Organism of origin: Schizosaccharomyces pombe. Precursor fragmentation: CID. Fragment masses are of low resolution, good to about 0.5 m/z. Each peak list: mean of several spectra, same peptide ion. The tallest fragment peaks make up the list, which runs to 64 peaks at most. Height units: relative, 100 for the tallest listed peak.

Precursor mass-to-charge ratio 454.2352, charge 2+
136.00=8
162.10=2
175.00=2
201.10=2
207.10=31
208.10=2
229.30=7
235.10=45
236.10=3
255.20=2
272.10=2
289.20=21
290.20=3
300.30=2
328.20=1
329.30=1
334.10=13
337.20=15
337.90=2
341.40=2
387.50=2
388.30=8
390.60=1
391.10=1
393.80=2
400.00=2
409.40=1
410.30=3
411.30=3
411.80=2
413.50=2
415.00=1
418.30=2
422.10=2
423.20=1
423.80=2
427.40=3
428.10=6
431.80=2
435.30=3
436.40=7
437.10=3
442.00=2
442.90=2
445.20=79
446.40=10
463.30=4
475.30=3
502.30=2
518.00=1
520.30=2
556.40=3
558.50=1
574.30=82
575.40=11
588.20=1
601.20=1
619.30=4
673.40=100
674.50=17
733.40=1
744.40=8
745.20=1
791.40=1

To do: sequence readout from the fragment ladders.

Neutral mass 906.456 Da (precursor m/z 454.2352, 2+).

y ions: C-terminus first, starting mass water plus a proton (19.018):
y1 175.00: +155.98 = R
y2 289.20: +114.20 = N
y3 388.30: +99.10 = V
y? 574.30: +186.00 = a mass that would fit W, or A + D, or E + G, or S + V
y? 673.40: +99.10 = V
y? 744.40: +71.00 = A
Subtracting the last y ion from MH+: 163.06 = Y

b ladder (N-terminus first), start = proton (1.007):
b? 235.10: +234.09 = a gap, not read here
b? 334.10: +99.00 = V
b? 463.30: +129.20 = E
b? 619.30: +156.00 = a mass that would fit R, or G + V
From the final b ion to the full peptide (MH+, water subtracted): 270.15 = a mass that would fit N + R

Between the cleavages of b 463.30 and y 388.30, by the precursor mass: 56.87 = G

For the matched peptide, YAVEGVNR, the calculated mass is 906.456 Da.

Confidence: confident
Interpreted peaks: 175.00 = y1; 207.10 = a2; 235.10 = b2; 272.10 = y2-NH3; 289.20 = y2; 334.10 = b3; 337.20 = y6++; 388.30 = y3; 435.30 = a4; 463.30 = b4; 556.40 = y5-H2O; 574.30 = y5; 575.40 = y5 iso1; 619.30 = b6; 673.40 = y6; 674.50 = y6 iso1; 744.40 = y7